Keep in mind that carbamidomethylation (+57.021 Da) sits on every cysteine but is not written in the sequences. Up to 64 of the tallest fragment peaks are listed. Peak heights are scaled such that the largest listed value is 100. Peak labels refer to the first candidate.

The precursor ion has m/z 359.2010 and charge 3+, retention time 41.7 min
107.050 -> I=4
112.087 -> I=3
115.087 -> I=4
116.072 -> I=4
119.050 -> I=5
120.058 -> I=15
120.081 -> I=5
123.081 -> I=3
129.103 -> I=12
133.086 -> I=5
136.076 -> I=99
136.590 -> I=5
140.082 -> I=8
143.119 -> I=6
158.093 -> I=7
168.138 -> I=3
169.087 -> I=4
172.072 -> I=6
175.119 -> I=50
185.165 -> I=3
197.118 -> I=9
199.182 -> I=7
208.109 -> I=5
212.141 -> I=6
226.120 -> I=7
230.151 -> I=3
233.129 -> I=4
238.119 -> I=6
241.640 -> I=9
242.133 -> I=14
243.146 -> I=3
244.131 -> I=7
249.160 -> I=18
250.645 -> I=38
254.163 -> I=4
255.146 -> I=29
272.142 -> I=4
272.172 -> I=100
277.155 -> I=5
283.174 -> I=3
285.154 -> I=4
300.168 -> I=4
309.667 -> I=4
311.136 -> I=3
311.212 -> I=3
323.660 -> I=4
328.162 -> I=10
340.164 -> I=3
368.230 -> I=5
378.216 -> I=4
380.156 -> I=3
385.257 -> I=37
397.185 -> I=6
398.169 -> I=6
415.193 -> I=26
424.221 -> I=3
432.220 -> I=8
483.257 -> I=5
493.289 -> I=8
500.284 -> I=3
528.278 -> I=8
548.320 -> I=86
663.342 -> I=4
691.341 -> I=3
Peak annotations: 175.12 y1; 272.17 y2; 136.59 y2++; 385.26 y3; 548.32 y4; 244.13 b2; 415.19 b4; 528.28 b5; 691.34 b6; 158.09 y1-NH3; 254.16 y2-H2O; 255.15 y2-NH3; 368.23 y3-NH3; 226.12 b2-H2O; 340.16 b3-H2O; 397.19 b4-H2O; 398.17 b4-NH3; 500.28 a5; 663.34 a6; 172.07 int. NG; 243.15 int. KN; 249.16 int. IY-CO; 277.16 int. IY; 285.15 int. NGI; 300.17 int. KNG; 112.09 imm(R-NH3); 136.08 imm(Y)
Rank 1: DKNGIYLPR, probability 99%
PTMs: none; Chemical formula: C48H78N14O14; Protein: Kinesin motor domain-containing protein (AXG93_4413s1040, A0A176W369); Protein positions: 392-400; Observed mass: 1074.581 Da

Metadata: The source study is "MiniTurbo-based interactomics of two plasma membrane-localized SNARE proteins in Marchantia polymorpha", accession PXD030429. The material is from Marchantia polymorpha. Digested with trypsin. Data were collected with HCD fragmentation on Q Exactive.